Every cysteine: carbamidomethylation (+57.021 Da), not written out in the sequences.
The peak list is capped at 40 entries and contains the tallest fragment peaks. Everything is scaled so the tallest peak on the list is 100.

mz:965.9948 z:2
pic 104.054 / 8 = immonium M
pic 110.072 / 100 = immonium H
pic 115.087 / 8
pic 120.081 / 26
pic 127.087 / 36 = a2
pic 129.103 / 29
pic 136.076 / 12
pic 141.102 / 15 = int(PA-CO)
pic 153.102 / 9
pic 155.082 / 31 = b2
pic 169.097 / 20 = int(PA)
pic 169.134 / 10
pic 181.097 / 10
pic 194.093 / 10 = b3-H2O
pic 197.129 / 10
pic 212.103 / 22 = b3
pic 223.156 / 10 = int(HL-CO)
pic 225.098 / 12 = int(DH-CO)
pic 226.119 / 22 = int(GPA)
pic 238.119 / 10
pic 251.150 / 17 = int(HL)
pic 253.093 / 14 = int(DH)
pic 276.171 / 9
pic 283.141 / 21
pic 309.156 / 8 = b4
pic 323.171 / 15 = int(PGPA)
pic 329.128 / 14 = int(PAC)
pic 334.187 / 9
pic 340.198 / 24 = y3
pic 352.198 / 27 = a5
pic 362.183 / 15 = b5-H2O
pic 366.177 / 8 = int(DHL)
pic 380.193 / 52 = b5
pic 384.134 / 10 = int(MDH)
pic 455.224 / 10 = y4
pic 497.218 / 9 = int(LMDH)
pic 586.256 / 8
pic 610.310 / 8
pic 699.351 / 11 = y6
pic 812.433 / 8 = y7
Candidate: GPGPAPACLANLLLMDHLA (very high)
Monoisotopic mass: 1929.9805 Da; Error: -2.8 ppm; Bond coverage: 8 of 18; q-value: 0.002; Cleavage: one end was not made by the enzyme; Order not fixed by the main ion series: G1-P2, P6-L12, L14-M15, H17-A19

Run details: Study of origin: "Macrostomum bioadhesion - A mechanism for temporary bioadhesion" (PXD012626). The sample was obtained from Macrostomum lignano. Conditions of this sample: strain: DV1. Proteolysis: trypsin. How were the spectra acquired? On Q Exactive, using HCD.